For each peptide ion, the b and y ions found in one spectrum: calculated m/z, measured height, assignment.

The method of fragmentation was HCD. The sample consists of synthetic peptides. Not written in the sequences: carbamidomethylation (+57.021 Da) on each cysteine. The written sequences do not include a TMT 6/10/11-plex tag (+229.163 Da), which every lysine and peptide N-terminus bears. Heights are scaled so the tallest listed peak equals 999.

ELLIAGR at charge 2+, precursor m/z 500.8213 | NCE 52
[175.119,509] y1
[232.140,100] y2
[303.178,140] y3
[359.213,999] b1
[416.262,100] y4
[472.297,949] b2
[529.346,60] y5
[585.381,420] b3
[642.430,80] y6
[698.465,40] b4

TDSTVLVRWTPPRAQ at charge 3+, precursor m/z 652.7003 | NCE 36
[147.076,333] y1
[218.114,222] y2
[284.664,166] y5++
[331.218,111] b1
[335.188,55] y6++
[446.245,500] b2
[471.267,111] y4
[506.278,111] y8++
[533.277,111] b3
[551.327,721] b8++
[555.812,55] y9++
[568.320,999] y5
[612.354,55] y10++
[634.325,500] b4
[644.367,166] b9++
[669.368,444] y6
[694.890,666] b10++
[712.412,55] y12++
[733.393,721] b5
[755.928,555] y13++
[791.943,111] b12++
[813.442,166] y14++
[846.477,444] b6
[855.447,444] y7
[945.545,111] b7

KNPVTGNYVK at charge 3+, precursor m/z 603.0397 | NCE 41
[294.218,170] b1++
[351.239,999] b2++
[376.276,659] y1
[399.766,500] b3++
[449.300,390] b4++
[475.344,370] y2
[499.824,160] b5++
[528.334,170] b6++
[585.356,410] b7++
[587.428,160] b1
[638.407,210] y3
[666.887,130] b8++
[701.471,260] b2
[716.422,30] b9++
[752.450,90] y4
[798.524,40] b3
[809.472,290] y5
[897.592,50] b4
[910.520,360] y6
[998.640,20] b5
[1009.588,30] y7
[1055.661,20] b6
[1106.641,120] y8
[1169.704,90] b7
[1220.684,50] y9
[1332.768,20] b8

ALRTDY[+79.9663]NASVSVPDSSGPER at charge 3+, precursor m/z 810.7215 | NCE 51
[175.119,989] y1
[285.700,190] b3++
[301.207,759] b1
[304.162,40] y2
[393.737,999] b5++
[401.214,160] y3
[414.291,440] b2
[458.236,220] y4
[515.252,120] b6++
[545.268,130] y5
[570.393,100] b3
[572.273,440] b7++
[607.792,110] b8++
[632.300,829] y6
[651.308,60] b9++
[671.440,50] b4
[747.327,150] y7
[786.467,150] b5
[844.380,220] y8
[943.448,30] y9
[1029.497,30] b6
[1030.480,60] y10
[1143.540,30] b7

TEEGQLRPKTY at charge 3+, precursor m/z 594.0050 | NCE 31
[283.129,30] y2
[331.218,70] b1
[369.223,70] y4++
[460.260,170] b2
[503.816,40] y6++
[522.288,320] b7++
[589.303,380] b3
[596.356,549] y8++
[640.387,50] y3
[646.325,170] b4
[660.877,240] y9++
[725.399,190] y10++
[737.440,999] y4
[774.383,470] b5
[887.467,120] b6

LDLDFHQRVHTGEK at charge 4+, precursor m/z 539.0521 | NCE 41
[343.254,90] b1
[376.276,290] y1
[400.727,30] y5++
[418.898,40] b8+++
[440.916,100] y9+++
[458.281,509] b2
[485.763,20] b6++
[489.939,30] y10+++
[497.607,10] b10+++
[505.318,140] y2
[528.312,70] y7++
[549.793,20] b7++
[550.297,30] b12+++
[562.340,460] y3
[571.365,140] b3
[592.341,330] y8++
[604.318,10] y13+++
[627.843,170] b8++
[660.870,160] y9++
[663.387,300] y4
[677.377,50] b9++
[686.392,999] b4
[734.405,50] y10++
[745.907,30] b10++
[791.918,20] y11++
[800.446,50] y5
[833.461,160] b5
[848.460,10] y12++
[889.463,10] b13++
[899.515,30] y6
[905.974,20] y13++
[970.520,30] b6
[1098.578,20] b7

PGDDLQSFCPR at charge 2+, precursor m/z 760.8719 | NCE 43
[175.119,589] y1
[272.172,420] y2
[384.244,90] b2
[432.202,110] y3
[499.271,410] b3
[579.271,100] y4
[614.298,999] b4
[666.303,100] y5
[727.382,260] b5
[794.361,50] y6
[855.441,190] b6
[907.445,440] y7
[942.473,120] b7
[1022.472,200] y8
[1194.521,30] y10
[1346.625,70] b10